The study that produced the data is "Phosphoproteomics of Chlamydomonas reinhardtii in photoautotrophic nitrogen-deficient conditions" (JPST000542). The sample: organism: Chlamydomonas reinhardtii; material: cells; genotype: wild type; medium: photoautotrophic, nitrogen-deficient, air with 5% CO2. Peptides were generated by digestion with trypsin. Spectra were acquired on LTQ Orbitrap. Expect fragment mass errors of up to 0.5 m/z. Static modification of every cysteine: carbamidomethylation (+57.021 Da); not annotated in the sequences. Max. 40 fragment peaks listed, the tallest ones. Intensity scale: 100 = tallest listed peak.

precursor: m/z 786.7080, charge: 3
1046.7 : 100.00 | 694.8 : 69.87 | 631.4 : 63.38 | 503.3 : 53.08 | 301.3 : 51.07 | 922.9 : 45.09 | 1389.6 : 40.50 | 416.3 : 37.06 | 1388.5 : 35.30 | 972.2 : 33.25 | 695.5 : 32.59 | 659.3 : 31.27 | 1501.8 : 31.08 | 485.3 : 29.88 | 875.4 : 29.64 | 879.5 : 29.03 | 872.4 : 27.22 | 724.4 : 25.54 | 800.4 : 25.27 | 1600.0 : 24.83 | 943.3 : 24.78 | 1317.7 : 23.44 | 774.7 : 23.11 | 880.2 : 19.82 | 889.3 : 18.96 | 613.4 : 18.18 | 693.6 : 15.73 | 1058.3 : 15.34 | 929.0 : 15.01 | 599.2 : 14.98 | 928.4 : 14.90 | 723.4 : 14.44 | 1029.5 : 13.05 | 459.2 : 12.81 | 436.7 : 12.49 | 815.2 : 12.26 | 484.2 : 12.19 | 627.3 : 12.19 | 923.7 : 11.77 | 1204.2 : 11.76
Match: S[+79.9663]VSDLDYLSELLAIQQSDGPK (0.50) / SVS[+79.9663]DLDYLSELLAIQQSDGPK (0.25) / SVSDLDYLS[+79.9663]ELLAIQQSDGPK (0.20)
Too few site-determining ions to place the modification firmly.
Labelled peaks (top candidate):
1046.7 : 100.00 = y19 2+ | 694.8 : 69.87 = b13-H3PO4 2+ | 631.4 : 63.38 = y6 | 503.3 : 53.08 = y5 | 301.3 : 51.07 = y3 | 922.9 : 45.09 = b17-H3PO4 2+ | 1389.6 : 40.50 = unknown | 416.3 : 37.06 = y4 | 1388.5 : 35.30 = unknown | 972.2 : 33.25 = b17 2+ | 695.5 : 32.59 = unknown | 659.3 : 31.27 = b12-H3PO4 2+ | 1501.8 : 31.08 = b14-H3PO4 | 485.3 : 29.88 = y5-H2O | 875.4 : 29.64 = unknown | 879.5 : 29.03 = b16-H3PO4 2+ | 872.4 : 27.22 = y8 | 724.4 : 25.54 = unknown | 800.4 : 25.27 = b14 2+ | 1600.0 : 24.83 = b14 | 943.3 : 24.78 = unknown | 1317.7 : 23.44 = b12-H3PO4 | 774.7 : 23.11 = unknown | 880.2 : 19.82 = unknown | 889.3 : 18.96 = y16 2+ | 613.4 : 18.18 = y6-H2O | 693.6 : 15.73 = y13 2+ | 1058.3 : 15.34 = b19 2+ | 929.0 : 15.01 = unknown | 599.2 : 14.98 = unknown | 928.4 : 14.90 = b16 2+ | 723.4 : 14.44 = unknown | 1029.5 : 13.05 = b18 2+ | 459.2 : 12.81 = unknown | 436.7 : 12.49 = y8 2+ | 815.2 : 12.26 = unknown | 484.2 : 12.19 = b5-H3PO4 | 627.3 : 12.19 = unknown | 923.7 : 11.77 = unknown | 1204.2 : 11.76 = unknown